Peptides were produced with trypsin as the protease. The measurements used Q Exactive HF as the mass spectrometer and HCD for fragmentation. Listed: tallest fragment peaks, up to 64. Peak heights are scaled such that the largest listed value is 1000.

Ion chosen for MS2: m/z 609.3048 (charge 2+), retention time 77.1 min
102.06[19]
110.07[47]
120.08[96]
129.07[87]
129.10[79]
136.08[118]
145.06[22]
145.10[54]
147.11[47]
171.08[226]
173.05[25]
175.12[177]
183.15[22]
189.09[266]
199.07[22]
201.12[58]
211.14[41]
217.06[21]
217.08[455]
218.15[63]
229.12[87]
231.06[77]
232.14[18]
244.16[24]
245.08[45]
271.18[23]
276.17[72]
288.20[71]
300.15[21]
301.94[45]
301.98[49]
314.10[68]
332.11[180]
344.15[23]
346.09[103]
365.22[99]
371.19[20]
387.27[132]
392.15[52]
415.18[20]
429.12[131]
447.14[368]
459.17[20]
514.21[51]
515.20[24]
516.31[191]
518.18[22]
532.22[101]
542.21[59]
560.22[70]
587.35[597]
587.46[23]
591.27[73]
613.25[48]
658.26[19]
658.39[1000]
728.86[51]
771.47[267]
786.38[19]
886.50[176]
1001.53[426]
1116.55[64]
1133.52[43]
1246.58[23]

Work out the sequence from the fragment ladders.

The precursor has m/z 609.3048 and charge 2+, which gives a neutral mass of 1216.595 Da.

y ions read from the C-terminal end; the starting point is water plus a proton (19.018):
y1 175.12: +156.10 = R
y2 288.20: +113.08 = L/I
y3 387.27: +99.07 = V
y4 516.31: +129.04 = E
y5 587.35: +71.04 = A
y6 658.39: +71.04 = A
y7 771.47: +113.08 = L/I
y8 886.50: +115.03 = D
y9 1001.53: +115.03 = D
y10 1116.55: +115.02 = D
Between the last y ion and the whole peptide (MH+): 101.05 = T

b-ion ladder, read starting at the N-terminus, from a single proton (1.007):
b2 217.08: +216.07 = possibly D + T, or E + S (order not shown)
b3 332.11: +115.03 = D
b4 447.14: +115.03 = D
b5 560.22: +113.08 = L/I

Record: peptide TDDDLAAEVLR, matched; mass 1216.594 Da, calculated. Caveat: nothing in these steps tells L from I.

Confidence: 99%
Ions assigned: 102.06: imm E | 175.12: y1 | 189.09: a2 | 199.07: b2-H2O | 201.12: DL-CO internal | 217.08: b2 | 229.12: DL internal | 231.06: DD internal | 271.18: y2-NH3 | 288.20: y2 | 300.15: DLA internal | 314.10: b3-H2O | 332.11: b3 | 344.15: DDL internal | 346.09: DDD internal | 371.19: DLAA internal | 387.27: y3 | 415.18: DDLA internal | 429.12: b4-H2O | 447.14: b4 | 459.17: DDDL internal | 516.31: y4 | 532.22: a5 | 542.21: b5-H2O | 560.22: b5 | 587.35: y5 | 613.25: b6-H2O | 658.39: y6 | 771.47: y7 | 886.50: y8 | 1001.53: y9 | 1116.55: y10